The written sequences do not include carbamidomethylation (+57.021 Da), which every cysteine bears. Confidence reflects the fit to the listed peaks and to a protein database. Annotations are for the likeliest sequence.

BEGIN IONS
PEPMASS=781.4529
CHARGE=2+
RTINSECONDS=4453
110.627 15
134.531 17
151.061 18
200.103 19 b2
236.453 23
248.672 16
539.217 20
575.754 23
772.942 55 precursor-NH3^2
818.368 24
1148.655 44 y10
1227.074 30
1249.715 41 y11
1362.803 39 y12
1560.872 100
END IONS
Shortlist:
#1 QALTYAVNKEAIIK (confidence 0.60)

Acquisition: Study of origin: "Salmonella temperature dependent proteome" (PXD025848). The analysed material came from Salmonella enterica subsp. enterica serovar Typhimurium str. 14028S. Recorded for this sample: strain: 14028s (NCTC 12023); genotype: wild type; material: whole cell lysate; treatment: growth temperature 20 °C; medium: LB medium. Proteins were cut into peptides with trypsin. Spectra were acquired on Q Exactive.